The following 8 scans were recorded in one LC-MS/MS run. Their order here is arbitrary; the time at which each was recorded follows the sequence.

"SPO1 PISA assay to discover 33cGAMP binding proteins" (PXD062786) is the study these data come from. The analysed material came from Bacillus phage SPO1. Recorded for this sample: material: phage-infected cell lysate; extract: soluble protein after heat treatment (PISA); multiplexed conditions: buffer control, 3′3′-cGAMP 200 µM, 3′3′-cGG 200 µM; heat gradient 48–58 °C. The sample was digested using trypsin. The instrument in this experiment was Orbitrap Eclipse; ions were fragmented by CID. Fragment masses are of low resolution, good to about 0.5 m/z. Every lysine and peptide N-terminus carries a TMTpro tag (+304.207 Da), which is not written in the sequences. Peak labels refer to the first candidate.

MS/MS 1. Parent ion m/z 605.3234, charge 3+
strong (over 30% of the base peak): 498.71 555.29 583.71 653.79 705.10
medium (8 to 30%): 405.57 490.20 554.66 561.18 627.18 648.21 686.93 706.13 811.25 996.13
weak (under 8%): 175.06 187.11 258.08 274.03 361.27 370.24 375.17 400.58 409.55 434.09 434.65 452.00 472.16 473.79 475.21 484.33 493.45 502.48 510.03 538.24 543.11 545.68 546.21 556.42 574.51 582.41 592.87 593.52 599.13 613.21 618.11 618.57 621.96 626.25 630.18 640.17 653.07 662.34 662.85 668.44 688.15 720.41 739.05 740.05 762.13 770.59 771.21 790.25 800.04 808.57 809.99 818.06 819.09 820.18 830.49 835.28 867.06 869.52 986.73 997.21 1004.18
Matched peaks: b8++ 555.29; y7+ 705.10; b7++ 498.71; b9++ 583.71; b11-H2O++ 653.79; y4+ or b7-NH3++ 490.20; b10++ 627.18; y6+ 648.21; y5+ 561.18; b14-H2O++ 811.25; y7+ isotope 706.13; b5++ 405.57; b7+ 996.13; b4+ 739.05; b14++ 820.18; b13++ 770.59; y8+ 818.06; b7+ isotope 997.21; b11++ 662.85; y2+ 274.03; y10++ 502.48; y10+ 1004.18; y11++ 538.24; y8++ 409.55; b4+ isotope 740.05; y5-H2O+ 543.11; y8+ isotope 819.09
Peptide call: FSTVAGELGSADTVR, probability 99%
tR = 127.3 min

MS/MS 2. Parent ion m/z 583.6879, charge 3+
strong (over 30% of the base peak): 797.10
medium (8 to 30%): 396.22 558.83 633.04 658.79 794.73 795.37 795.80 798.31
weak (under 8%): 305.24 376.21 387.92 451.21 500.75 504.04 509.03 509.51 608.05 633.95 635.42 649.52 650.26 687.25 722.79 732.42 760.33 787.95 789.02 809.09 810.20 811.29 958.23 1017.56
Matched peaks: y7++ 558.83; y4++ 396.22; b3+ 633.04; b4+ 732.42; y6+ 1017.56; y9++ 687.25; b6+ 958.23; y1+ 451.21; b1+ 376.21; b3+ isotope 633.95
Peptide call: AQEVPEAIRK, probability 99%
tR = 73.2 min

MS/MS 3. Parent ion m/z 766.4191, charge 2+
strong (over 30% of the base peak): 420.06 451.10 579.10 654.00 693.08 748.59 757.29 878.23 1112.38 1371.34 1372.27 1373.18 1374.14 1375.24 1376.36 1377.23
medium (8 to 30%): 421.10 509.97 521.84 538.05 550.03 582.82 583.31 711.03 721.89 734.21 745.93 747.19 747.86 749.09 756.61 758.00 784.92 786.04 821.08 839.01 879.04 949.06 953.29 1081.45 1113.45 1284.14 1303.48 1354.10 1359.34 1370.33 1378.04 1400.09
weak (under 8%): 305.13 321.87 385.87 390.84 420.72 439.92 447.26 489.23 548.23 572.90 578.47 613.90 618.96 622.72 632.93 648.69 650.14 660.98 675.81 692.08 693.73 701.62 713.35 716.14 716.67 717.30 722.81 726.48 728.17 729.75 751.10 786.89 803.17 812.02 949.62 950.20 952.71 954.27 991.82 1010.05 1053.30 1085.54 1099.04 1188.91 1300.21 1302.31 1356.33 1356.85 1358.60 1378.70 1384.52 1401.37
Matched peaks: b1+ 420.06; y8+ 1112.38; parent-H2O++ 757.29; y1+ 451.10; y4+ 693.08; y6+ 878.23; b3+ 654.00; y3+ 579.10; y8+ isotope 1113.45; b6+ 953.29; b5+ 839.01; b4+ 711.03; parent-NH3++ 758.00; y7+ 949.06; y5+ or b5-H2O+ 821.08; b8+ 1081.45; b2+ 582.82; y6+ isotope 879.04; a8+ 1053.30; b6+ isotope 954.27
Peptide call: DYAGQNGAK, probability 99%
tR = 31.4 min

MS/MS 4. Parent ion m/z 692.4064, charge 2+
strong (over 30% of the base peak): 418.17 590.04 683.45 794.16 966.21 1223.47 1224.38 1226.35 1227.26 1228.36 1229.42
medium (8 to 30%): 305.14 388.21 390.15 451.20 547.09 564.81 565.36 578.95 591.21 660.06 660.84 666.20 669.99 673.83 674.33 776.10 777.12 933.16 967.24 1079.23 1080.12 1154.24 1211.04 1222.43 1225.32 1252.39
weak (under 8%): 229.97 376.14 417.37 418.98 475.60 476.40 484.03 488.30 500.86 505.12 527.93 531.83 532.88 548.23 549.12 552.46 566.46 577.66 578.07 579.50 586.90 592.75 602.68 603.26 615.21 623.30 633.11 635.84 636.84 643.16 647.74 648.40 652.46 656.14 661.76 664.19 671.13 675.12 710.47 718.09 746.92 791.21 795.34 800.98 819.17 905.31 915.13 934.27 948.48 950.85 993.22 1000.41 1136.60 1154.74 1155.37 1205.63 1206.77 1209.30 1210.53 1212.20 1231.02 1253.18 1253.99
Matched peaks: b3+ 590.04; y4+ 794.16; y6+ 966.21; parent-H2O++ 683.45; b1+ 418.17; y1+ 451.20; a1+ 390.15; y3+ 666.20; y2+ 565.36; b6+ 933.16; y6+ isotope 967.24; y2-H2O+ 547.09; b3+ isotope 591.21; b5+ 819.17; b4+ 718.09; b1+ isotope 418.98; b6+ isotope 934.27; y4+ isotope 795.34; y2+ isotope 566.46
Peptide call: LGDQTNK, probability 98%
tR = 42.8 min

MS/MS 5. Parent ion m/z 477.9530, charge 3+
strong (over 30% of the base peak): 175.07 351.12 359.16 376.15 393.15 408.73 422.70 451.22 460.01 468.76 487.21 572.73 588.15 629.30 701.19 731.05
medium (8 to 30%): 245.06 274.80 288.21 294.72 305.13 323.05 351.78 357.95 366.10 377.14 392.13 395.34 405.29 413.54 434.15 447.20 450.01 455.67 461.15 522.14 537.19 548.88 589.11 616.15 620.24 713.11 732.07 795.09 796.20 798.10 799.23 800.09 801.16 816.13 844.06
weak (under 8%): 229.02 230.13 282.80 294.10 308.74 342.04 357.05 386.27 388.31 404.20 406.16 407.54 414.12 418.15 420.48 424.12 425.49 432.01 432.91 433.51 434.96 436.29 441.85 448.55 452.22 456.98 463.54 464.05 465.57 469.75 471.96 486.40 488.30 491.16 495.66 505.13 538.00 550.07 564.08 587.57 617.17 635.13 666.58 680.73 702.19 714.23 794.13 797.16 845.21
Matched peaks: b8++ 572.73; b3+ 588.15; b9++ 629.30; y6+ 731.05; y7++ 422.70; b5++ 408.73; y1+ 175.07; b4+ 701.19; y3+ 359.16; b1+ 376.15; y4+ 487.21; y2+ 288.21; y5+ 616.15; b3+ isotope 589.11; y6+ isotope 732.07; y6++ 366.10; b7++ 537.19; a2+ 447.20; b1+ isotope 377.14; b9-H2O++ 620.24; b4+ isotope 702.19; y5+ isotope 617.17; y4+ isotope 488.30
Peptide call: AVILDEQAIR, probability 99%
tR = 109.0 min

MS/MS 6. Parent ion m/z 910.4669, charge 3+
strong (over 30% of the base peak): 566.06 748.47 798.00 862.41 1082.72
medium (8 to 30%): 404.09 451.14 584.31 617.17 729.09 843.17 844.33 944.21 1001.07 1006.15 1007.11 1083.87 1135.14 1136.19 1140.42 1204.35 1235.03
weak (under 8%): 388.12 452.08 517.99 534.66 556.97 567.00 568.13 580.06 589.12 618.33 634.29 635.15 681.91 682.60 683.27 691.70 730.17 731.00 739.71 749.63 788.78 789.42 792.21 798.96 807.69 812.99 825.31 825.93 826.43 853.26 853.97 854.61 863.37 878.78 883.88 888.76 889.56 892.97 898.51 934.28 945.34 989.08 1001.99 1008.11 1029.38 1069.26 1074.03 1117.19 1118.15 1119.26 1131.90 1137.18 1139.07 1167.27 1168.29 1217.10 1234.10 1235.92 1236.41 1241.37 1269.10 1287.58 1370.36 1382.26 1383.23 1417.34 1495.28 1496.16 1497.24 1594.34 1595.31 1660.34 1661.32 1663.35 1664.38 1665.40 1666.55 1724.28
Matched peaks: b11++ 748.47; b16++ 1082.72; b12++ 798.00; y2+ 566.06; b13++ 862.41; y4+ 843.17; y3+ 729.09; y1+ 451.14; b14++ 944.21; y5+ 1006.15; y6+ 1135.14; y4+ isotope 844.33; b8++ 584.31; y5+ isotope 1007.11; b15++ 1001.07; b17++ 1140.42; b1+ 404.09; y2+ isotope 567.00; b8+ 1167.27; y3+ isotope 730.17; y1+ isotope 452.08
Peptide call: VDYGTNNVTNLVEYNYDK, probability 99%
tR = 147.4 min

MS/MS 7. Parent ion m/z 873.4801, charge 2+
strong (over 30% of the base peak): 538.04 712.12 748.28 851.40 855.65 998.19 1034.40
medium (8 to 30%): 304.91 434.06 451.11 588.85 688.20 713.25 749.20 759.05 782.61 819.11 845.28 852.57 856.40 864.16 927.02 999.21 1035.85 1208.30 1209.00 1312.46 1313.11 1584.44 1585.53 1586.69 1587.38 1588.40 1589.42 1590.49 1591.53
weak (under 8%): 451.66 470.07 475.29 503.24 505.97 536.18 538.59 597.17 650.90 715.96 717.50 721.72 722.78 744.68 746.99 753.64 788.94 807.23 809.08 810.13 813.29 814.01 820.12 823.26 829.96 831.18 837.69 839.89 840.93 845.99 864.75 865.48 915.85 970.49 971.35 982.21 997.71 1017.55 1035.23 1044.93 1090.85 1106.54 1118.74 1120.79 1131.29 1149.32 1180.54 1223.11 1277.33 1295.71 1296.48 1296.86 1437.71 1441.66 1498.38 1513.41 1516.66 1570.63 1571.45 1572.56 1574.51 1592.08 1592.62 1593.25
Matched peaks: y4+ 748.28; b3+ 712.12; b6+ 998.19; y7+ 1034.40; y2+ 538.04; b6+ isotope 999.21; b5+ 927.02; y5+ 819.11; parent-H2O++ 864.16; y9+ 1312.46; b1+ 434.06; b8+ 1208.30; y4+ isotope 749.20; b3+ isotope 713.25; y1+ 451.11; y8+ 1149.32; y7+ isotope 1035.23; b9-H2O+ 1277.33; b4+ 813.29; b2+ 597.17; y5+ isotope 820.12
Peptide call: EYDTNAPISK, probability 99%
tR = 75.9 min

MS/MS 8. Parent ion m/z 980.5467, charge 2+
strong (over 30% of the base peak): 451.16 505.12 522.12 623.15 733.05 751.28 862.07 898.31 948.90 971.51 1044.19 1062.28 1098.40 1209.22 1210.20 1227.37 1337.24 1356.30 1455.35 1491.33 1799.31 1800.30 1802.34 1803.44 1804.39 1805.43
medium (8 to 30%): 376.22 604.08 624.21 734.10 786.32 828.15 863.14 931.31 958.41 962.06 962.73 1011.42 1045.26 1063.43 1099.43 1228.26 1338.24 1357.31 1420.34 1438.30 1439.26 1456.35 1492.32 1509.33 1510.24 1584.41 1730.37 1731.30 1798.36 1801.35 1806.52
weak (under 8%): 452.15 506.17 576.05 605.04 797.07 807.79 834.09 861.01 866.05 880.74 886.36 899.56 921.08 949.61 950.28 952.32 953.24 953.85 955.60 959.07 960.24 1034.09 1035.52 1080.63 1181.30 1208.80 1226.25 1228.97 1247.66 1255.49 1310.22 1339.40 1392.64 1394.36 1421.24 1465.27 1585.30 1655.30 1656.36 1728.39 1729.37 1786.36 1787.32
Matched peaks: y5+ 898.31; b5+ 862.07; y1+ 451.16; y3+ 623.15; b4+ 733.05; y7+ 1098.40; y4+ 751.28; b9+ 1337.24; y2+ 522.12; b8+ 1209.22; b2+ 505.12; y8+ 1227.37; b7+ 1062.28; y9+ 1356.30; parent-H2O++ 971.51; y10+ 1455.35; b9+ isotope 1338.24; b4+ isotope 734.10; b3+ 604.08; b6-H2O+ 931.31; y11+ 1584.41; b11+ 1509.33; y6+ 1011.42; b10+ 1438.30; y9+ isotope 1357.31; y8+ isotope 1228.26; y7+ isotope 1099.43; b1+ 376.22; b5+ isotope 863.14; b7+ isotope 1063.43; y10+ isotope 1456.35; b10-H2O+ 1420.34; y3+ isotope 624.21; b10+ isotope 1439.26; b11+ isotope 1510.24; y11+ isotope 1585.30; b3+ isotope 605.04; b10-H2O+ isotope 1421.24; y1+ isotope 452.15; a5+ 834.09; a3+ 576.05; a8+ 1181.30
Peptide call: AEVEESIFQTAK, probability 99%
tR = 133.6 min